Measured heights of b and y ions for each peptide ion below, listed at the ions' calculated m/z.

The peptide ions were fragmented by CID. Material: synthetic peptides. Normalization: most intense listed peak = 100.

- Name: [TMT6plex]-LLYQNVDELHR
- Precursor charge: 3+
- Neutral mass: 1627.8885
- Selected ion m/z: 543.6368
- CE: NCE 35
175.119  5 <y1+>
277.656  3 <y4++>
312.178  12 <y2+>
335.169  8 <y5++>
343.254  23 <b1+>
384.704  12 <y6++>
425.262  14 <y3+>
441.725  8 <y7++>
456.338  42 <b2+>
505.754  5 <y8++>
554.305  20 <y4+>
587.286  4 <y9++>
619.402  48 <b3+>
643.828  8 <y10++>
669.331  100 <y5+>
727.896  16 <b10++>
747.460  36 <b4+>
768.400  15 <y6+>
861.503  35 <b5+>
882.443  15 <y7+>
960.572  3 <b6+>
1075.599  3 <b7+>
1204.641  2 <b8+>
1317.725  1 <b9+>

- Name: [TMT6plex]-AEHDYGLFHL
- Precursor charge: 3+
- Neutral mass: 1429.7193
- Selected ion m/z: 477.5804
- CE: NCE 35
269.161  8 <y2+>
284.158  36 <b3++>
301.207  2 <b1+>
341.672  100 <b4++>
375.203  2 <y6++>
416.229  6 <y3+>
423.203  24 <b5++>
430.250  27 <b2+>
451.714  38 <b6++>
501.246  2 <y8++>
508.256  61 <b7++>
529.313  3 <y4+>
567.309  23 <b3+>
581.790  30 <b8++>
586.335  32 <y5+>
650.320  20 <b9++>
682.336  6 <b4+>
749.398  23 <y6+>
864.425  14 <y7+>
1015.505  2 <b7+>
1162.573  2 <b8+>

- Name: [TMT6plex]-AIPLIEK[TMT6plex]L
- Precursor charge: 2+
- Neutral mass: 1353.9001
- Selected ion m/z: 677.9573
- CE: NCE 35
301.207  36 <b1+>
414.291  47 <b2+>
471.315  2 <y6++>
489.360  13 <y2+>
527.857  2 <y7++>
612.410  24 <b7++>
618.402  10 <y3+>
624.428  5 <b4+>
731.486  7 <y4+>
737.512  5 <b5+>
844.570  3 <y5+>
866.555  8 <b6+>
941.623  100 <y6+>
1054.707  9 <y7+>

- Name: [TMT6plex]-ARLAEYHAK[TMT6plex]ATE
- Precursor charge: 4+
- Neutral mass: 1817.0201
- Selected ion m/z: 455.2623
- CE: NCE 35
148.060  3 <y1+>
229.158  3 <b2++>
249.108  4 <y2+>
301.207  3 <b1+>
320.145  1 <y3+>
321.218  1 <b4++>
357.536  39 <b7+++>
374.724  3 <y5++>
381.215  16 <b8+++>
385.740  24 <b5++>
393.207  100 <y8+++>
443.253  4 <y6++>
467.271  16 <b6++>
500.301  65 <b9+++>
506.614  1 <y11+++>
523.980  33 <b10+++>
524.785  17 <y7++>
535.801  47 <b7++>
557.663  5 <b11+++>
571.319  7 <b8++>
589.306  1 <y8++>
624.825  1 <y9++>
677.403  8 <y4+>
748.440  5 <y5+>

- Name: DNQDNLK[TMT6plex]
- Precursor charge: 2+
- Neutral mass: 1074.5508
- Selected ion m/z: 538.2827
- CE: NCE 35
230.077  5 <b2+>
358.136  6 <b3+>
359.718  1 <y4++>
376.276  100 <y1+>
423.748  24 <y5++>
473.163  13 <b4+>
480.769  5 <y6++>
489.360  22 <y2+>
587.206  9 <b5+>
603.403  16 <y3+>
700.290  35 <b6+>
718.430  27 <y4+>
846.488  3 <y5+>

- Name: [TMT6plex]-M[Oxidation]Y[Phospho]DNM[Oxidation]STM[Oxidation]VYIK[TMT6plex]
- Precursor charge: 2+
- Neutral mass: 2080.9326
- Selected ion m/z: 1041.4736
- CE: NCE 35
376.276  78 <y1+>
377.206  12 <b1+>
489.360  37 <y2+>
617.325  2 <y8++>
620.235  4 <b2+>
652.423  79 <y3+>
674.346  1 <y9++>
735.262  100 <b3+>
751.492  26 <y4+>
849.305  15 <b4+>
853.374  2 <y11++>
898.527  20 <y5+>
996.341  15 <b5+>
1083.373  2 <b6+>
1086.607  18 <y7+>
1184.420  3 <b7+>
1233.642  8 <y8+>
1331.456  6 <b8+>
1347.685  81 <y9+>
1430.524  22 <b9+>
1462.712  4 <y10+>
1593.587  14 <b10+>
1705.742  4 <y11+>
1706.672  36 <b11+>

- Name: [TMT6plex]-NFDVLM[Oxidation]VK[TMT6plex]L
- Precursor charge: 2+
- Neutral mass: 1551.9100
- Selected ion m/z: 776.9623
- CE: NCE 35
344.213  13 <b1+>
474.312  1 <y6++>
489.360  20 <y2+>
491.282  9 <b2+>
531.825  4 <y7++>
588.428  13 <y3+>
605.359  7 <y8++>
606.308  100 <b3+>
705.377  22 <b4+>
711.415  75 <b8++>
735.464  17 <y4+>
818.461  18 <b5+>
848.548  10 <y5+>
947.616  48 <y6+>
965.496  8 <b6+>
1062.643  10 <y7+>
1064.565  9 <b7+>
1209.711  8 <y8+>

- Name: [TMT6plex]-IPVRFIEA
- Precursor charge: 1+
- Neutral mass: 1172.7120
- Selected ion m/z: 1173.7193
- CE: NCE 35
343.254  5 <b1+>
440.307  2 <b2+>
539.375  4 <b3+>
635.351  3 <y5+>
695.477  10 <b4+>
831.472  22 <y7+>
842.545  5 <b5+>
955.629  11 <b6+>
1084.672  100 <b7+>

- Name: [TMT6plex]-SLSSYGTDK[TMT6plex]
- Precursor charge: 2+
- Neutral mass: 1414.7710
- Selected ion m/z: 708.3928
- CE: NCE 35
317.202  12 <b1+>
376.276  77 <y1+>
430.286  13 <b2+>
450.237  1 <y6++>
491.303  8 <y2+>
493.753  2 <y7++>
517.318  15 <b3+>
550.295  2 <y8++>
592.350  11 <y3+>
604.350  13 <b4+>
649.372  28 <y4+>
767.414  16 <b5+>
812.435  19 <y5+>
824.435  7 <b6+>
899.467  16 <y6+>
925.483  6 <b7+>
986.499  20 <y7+>
1040.510  100 <b8+>
1099.583  16 <y8+>

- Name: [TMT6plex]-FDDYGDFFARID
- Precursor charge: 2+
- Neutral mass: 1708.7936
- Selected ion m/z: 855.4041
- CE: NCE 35
377.239  2 <b1+>
442.219  2 <y7++>
474.267  1 <y4+>
492.266  11 <b2+>
607.292  30 <b3+>
609.775  8 <y10++>
621.336  4 <y5+>
667.288  3 <y11++>
732.343  30 <b10++>
768.404  28 <y6+>
770.356  6 <b4+>
788.885  39 <b11++>
827.377  100 <b5+>
883.431  3 <y7+>
940.452  3 <y8+>
942.404  22 <b6+>
1089.473  6 <b7+>
1103.516  25 <y9+>
1218.543  10 <y10+>
1236.541  3 <b8+>
1307.578  2 <b9+>
1333.570  2 <y11+>

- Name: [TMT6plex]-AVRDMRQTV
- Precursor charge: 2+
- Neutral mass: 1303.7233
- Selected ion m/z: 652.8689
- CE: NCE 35
301.207  3 <b1+>
317.671  2 <y5++>
336.206  2 <b4++>
375.184  3 <y6++>
400.276  3 <b2+>
479.776  14 <b6++>
503.294  2 <y4+>
543.806  6 <b7++>
556.377  8 <b3+>
594.329  26 <b8++>
634.334  100 <y5+>
671.404  73 <b4+>
749.361  7 <y6+>
802.444  1 <b5+>
958.545  2 <b6+>

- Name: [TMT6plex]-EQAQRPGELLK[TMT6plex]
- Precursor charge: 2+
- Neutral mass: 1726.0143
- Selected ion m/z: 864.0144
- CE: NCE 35
359.213  13 <b1+>
376.276  31 <y1+>
487.271  14 <b2+>
489.360  12 <y2+>
498.775  1 <b7++>
521.335  2 <y7++>
558.308  11 <b3+>
563.296  11 <b8++>
585.364  2 <y8++>
602.444  30 <y3+>
619.838  6 <b9++>
620.882  6 <y9++>
676.380  29 <b10++>
684.912  100 <y10++>
686.367  20 <b4+>
731.486  5 <y4+>
788.508  5 <y5+>
842.468  53 <b5+>
885.561  67 <y6+>
996.542  4 <b7+>
1041.662  9 <y7+>
1125.585  26 <b8+>
1169.720  4 <y8+>
1238.669  6 <b9+>
1240.757  10 <y9+>
1351.753  21 <b10+>
1368.816  10 <y10+>

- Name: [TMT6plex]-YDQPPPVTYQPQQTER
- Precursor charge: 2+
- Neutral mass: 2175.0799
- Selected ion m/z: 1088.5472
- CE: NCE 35
393.234  8 <b1+>
405.209  1 <y3+>
508.260  100 <b2+>
525.254  9 <y8++>
533.268  2 <y4+>
636.319  63 <b3+>
661.326  2 <y5+>
722.365  5 <y12++>
733.372  12 <b4+>
758.379  25 <y6+>
770.891  12 <y13++>
830.425  5 <b5+>
886.438  6 <y7+>
1026.546  13 <b7+>
1049.501  7 <y8+>
1127.593  5 <b8+>
1150.549  14 <y9+>
1290.657  6 <b9+>
1346.670  11 <y11+>
1418.715  17 <b10+>
1443.723  27 <y12+>
1540.775  97 <y13+>
1643.827  1 <b12+>
1668.834  31 <y14+>
1783.861  4 <y15+>